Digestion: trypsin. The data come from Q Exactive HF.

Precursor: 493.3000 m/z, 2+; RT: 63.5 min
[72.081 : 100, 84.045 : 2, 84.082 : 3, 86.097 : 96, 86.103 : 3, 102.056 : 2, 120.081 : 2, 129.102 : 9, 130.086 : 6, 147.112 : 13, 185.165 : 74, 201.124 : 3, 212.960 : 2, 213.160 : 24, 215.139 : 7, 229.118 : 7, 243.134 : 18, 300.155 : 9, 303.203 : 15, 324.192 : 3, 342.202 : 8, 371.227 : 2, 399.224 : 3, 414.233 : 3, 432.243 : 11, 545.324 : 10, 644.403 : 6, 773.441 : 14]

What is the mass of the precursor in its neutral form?
Take the m/z, subtract 1.00728, multiply what remains by 2, and you get 984.585 Da.

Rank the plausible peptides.
  VLEVLEGVK - very strong, 99%

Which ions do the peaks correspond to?
| m/z | ion |
|---|---|
| 72.08 | immonium V |
| 84.05 | immonium E-H2O |
| 84.08 | immonium K-NH3 |
| 86.10 | immonium L/I |
| 102.06 | immonium E |
| 129.10 | y1-H2O |
| 130.09 | y1-NH3 |
| 147.11 | y1 |
| 185.17 | a2 |
| 201.12 | internal EV-CO |
| 213.16 | b2 |
| 215.14 | internal LE-CO |
| 229.12 | internal EV |
| 243.13 | internal LE |
| 300.16 | internal LEG |
| 303.20 | y3 |
| 324.19 | b3-H2O |
| 342.20 | b3 |
| 399.22 | internal VLEG |
| 414.23 | y4-H2O |
| 432.24 | y4 |
| 545.32 | y5 |
| 644.40 | y6 |
| 773.44 | y7 |

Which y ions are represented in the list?
y1, y3, y4, y5, y6 and y7.

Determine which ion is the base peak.
Assignment for m/z 72.081: immonium V, i.e. the immonium ion of valine.

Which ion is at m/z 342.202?
Peak m/z 342.202 -> b3: the first 3 residues (VLE), charge 1+.